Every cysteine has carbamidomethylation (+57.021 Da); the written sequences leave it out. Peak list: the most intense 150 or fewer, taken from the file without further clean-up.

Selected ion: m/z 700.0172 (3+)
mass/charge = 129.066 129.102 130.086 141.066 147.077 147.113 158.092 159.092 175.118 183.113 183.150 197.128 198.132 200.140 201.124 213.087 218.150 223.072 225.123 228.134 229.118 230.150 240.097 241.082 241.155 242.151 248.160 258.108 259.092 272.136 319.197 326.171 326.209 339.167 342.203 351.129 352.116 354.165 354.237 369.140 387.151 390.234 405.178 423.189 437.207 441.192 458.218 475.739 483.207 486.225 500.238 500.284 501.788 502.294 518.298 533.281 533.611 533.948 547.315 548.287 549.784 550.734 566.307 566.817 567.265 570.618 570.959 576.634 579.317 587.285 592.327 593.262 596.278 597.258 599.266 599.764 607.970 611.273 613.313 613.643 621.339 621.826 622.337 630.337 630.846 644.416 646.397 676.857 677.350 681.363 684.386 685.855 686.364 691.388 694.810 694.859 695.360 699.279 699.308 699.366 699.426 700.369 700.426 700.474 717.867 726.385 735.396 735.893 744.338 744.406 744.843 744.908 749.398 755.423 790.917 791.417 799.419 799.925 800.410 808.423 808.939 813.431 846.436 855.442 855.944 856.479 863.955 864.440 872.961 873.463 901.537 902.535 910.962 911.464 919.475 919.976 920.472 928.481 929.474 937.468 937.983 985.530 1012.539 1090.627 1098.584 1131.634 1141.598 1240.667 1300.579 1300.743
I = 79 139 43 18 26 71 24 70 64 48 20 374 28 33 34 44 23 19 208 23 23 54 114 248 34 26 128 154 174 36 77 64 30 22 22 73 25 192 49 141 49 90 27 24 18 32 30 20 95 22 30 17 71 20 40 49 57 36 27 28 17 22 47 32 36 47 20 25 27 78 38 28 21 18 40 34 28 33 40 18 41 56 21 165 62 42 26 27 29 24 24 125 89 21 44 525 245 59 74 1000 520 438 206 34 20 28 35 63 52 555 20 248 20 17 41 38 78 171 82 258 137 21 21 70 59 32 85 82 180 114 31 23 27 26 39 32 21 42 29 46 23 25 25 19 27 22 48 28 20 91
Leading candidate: [Gln->pyro-Glu]-QLEEQVEQEAREKQAATK [0.99]
Elemental formula: C87H144N26O34; Calculated mass: 2097.0338 Da; Backbone bonds with an ion: 12 of 17; Protein: Myosin-11 (MYH11, P35749); Location: 1825-1842; Species: Homo sapiens; Precursor neutral mass: 2097.030 Da
Assignments: y1-H2O (129.102), y1-NH3 (130.086), y1 (147.113), a2 (197.128), a2 13C (198.132), internal-QV-CO (200.140), internal-VE-CO (201.124), b2 (225.123), internal-QV (228.134), internal-VE (229.118), y2-H2O (230.150), internal-EQ-H2O (240.097), internal-EE-H2O (241.082), y2 (248.160), internal-EQ (258.108), internal-EE (259.092), y3 (319.197), a3 (326.171), b3 (354.165), internal-EEQ-H2O (369.140), internal-EEQ (387.151), y4 (390.234), b4 (483.207), internal-LEEQ (500.238), y5-H2O (500.284), y9^2+ (501.788), y9^2+ 13C (502.294), y5 (518.298), y10^2+ (566.307), y11-NH3^2+ (621.826), y11^2+ (630.337), y12-H2O^2+ (685.855), y12^2+ (694.859), y12^2+ 13C (695.360), y14-H2O^2+ (799.419), y14^2+ (808.423), y16^2+ (937.468)

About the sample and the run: Sample source (organism): Homo sapiens. The sample: clinical group: histologically normal; time: fetal; material: gut; extract: basic reversed-phase peptide fractionation; method: basic reversed-phase fractionation, LTQ Orbitrap Elite; fraction: 09. Frag. method: HCD.